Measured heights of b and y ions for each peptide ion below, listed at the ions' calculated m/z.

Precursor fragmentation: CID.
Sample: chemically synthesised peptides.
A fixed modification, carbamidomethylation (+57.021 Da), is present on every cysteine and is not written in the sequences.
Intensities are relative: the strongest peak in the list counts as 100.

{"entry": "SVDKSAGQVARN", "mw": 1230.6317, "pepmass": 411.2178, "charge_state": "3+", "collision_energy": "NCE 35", "data": {"187.108": [16, "b2"], "230.137": [5, "y4²⁺"], "289.162": [2, "y2"], "294.653": [1, "b6²⁺"], "322.677": [2, "y6²⁺"], "360.199": [24, "y3"], "387.193": [10, "b8²⁺"], "436.727": [9, "b9²⁺"], "459.267": [17, "y4"], "465.759": [3, "y9²⁺"], "523.273": [100, "y10²⁺"], "550.296": [2, "b11²⁺"], "572.807": [2, "y11²⁺"], "587.326": [5, "y5"], "588.299": [3, "b6"], "645.320": [2, "b7"], "773.379": [8, "b8"]}}

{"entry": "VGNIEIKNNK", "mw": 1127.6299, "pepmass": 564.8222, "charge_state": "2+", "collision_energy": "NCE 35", "data": {"261.156": [7, "y2"], "271.140": [37, "b3"], "373.214": [4, "y6²⁺"], "375.199": [37, "y3"], "384.224": [15, "b4"], "429.756": [11, "y7²⁺"], "434.748": [19, "b8²⁺"], "486.777": [63, "y8²⁺"], "491.769": [7, "b9²⁺"], "503.294": [37, "y4"], "513.267": [19, "b5"], "515.288": [63, "y9²⁺"], "616.378": [52, "y5"], "626.351": [11, "b6"], "745.420": [100, "y6"], "754.446": [7, "b7"], "858.504": [22, "y7"], "868.489": [11, "b8"], "972.547": [7, "y8"], "982.532": [19, "b9"]}}

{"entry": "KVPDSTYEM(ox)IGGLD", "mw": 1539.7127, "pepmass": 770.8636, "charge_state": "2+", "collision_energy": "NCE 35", "data": {"228.171": [5, "b2"], "247.129": [3, "y2"], "304.150": [2, "y3"], "361.172": [8, "y4"], "440.250": [5, "b4"], "474.256": [7, "y5"], "527.282": [3, "b5"], "590.781": [3, "b10²⁺"], "619.292": [3, "b11²⁺"], "621.291": [10, "y6"], "628.330": [11, "b6"], "647.803": [23, "b12²⁺"], "704.345": [100, "b13²⁺"], "750.334": [11, "y7"], "791.393": [9, "b7"], "913.397": [8, "y8"], "920.436": [12, "b8"], "1014.445": [4, "y9"], "1067.471": [15, "b9"], "1101.477": [4, "y10"], "1180.555": [41, "b10"], "1237.577": [12, "b11"], "1294.598": [11, "b12"], "1313.557": [48, "y12"], "1412.625": [2, "y13"]}}

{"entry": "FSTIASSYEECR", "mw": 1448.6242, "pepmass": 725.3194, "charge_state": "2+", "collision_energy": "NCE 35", "data": {"335.150": [9, "y2"], "336.155": [3, "b3"], "449.239": [7, "b4"], "464.192": [15, "y3"], "465.685": [3, "y7²⁺"], "501.203": [3, "y8²⁺"], "520.277": [11, "b5"], "557.745": [1, "y9²⁺"], "593.235": [28, "y4"], "607.309": [3, "b6"], "608.269": [14, "y10²⁺"], "651.785": [2, "y11²⁺"], "694.341": [4, "b7"], "756.298": [34, "y5"], "843.330": [42, "y6"], "857.404": [3, "b8"], "930.362": [100, "y7"], "986.447": [4, "b9"], "1001.399": [86, "y8"], "1114.483": [12, "y9"], "1115.489": [9, "b10"], "1215.531": [5, "y10"], "1275.520": [2, "b11"]}}

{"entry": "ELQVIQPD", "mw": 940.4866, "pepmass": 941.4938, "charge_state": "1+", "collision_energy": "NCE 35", "data": {"359.156": [5, "y3"], "371.193": [3, "b3"], "470.261": [14, "b4"], "472.240": [1, "y4"], "571.309": [1, "y5"], "583.345": [39, "b5"], "699.367": [2, "y6"], "711.404": [100, "b6"], "808.456": [3, "b7"]}}

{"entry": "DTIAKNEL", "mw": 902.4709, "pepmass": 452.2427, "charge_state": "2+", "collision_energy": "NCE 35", "data": {"132.102": [4, "y1"], "217.082": [30, "b2"], "261.145": [1, "y2"], "330.166": [17, "b3"], "344.205": [28, "y6²⁺"], "375.187": [4, "y3"], "386.695": [7, "b7²⁺"], "394.729": [2, "y7²⁺"], "401.203": [14, "b4"], "503.282": [19, "y4"], "529.298": [3, "b5"], "574.320": [100, "y5"], "643.341": [2, "b6"], "687.404": [62, "y6"], "772.384": [30, "b7"]}}

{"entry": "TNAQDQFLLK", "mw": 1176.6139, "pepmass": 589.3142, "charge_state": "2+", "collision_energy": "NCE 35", "data": {"216.098": [31, "b2"], "260.197": [16, "y2"], "287.135": [20, "b3"], "373.281": [18, "y3"], "415.194": [11, "b4"], "446.250": [7, "y7²⁺"], "481.769": [20, "y8²⁺"], "520.349": [25, "y4"], "530.221": [18, "b5"], "538.790": [16, "y9²⁺"], "648.408": [30, "y5"], "658.279": [8, "b6"], "763.435": [75, "y6"], "805.348": [8, "b7"], "891.493": [52, "y7"], "918.432": [11, "b8"], "962.531": [100, "y8"], "1031.516": [21, "b9"]}}

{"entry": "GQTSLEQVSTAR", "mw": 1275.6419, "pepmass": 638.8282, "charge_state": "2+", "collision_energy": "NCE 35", "data": {"186.087": [4, "b2"], "246.156": [7, "y2"], "287.135": [8, "b3"], "347.204": [42, "y3"], "374.167": [3, "b4"], "434.236": [100, "y4"], "452.248": [11, "y8²⁺"], "487.251": [18, "b5"], "533.304": [35, "y5"], "546.288": [41, "y10²⁺"], "610.318": [4, "y11²⁺"], "616.294": [21, "b6"], "661.363": [39, "y6"], "744.352": [14, "b7"], "790.405": [89, "y7"], "843.421": [57, "b8"], "903.489": [26, "y8"], "930.453": [36, "b9"], "990.521": [51, "y9"], "1031.500": [8, "b10"], "1091.569": [50, "y10"], "1102.537": [13, "b11"]}}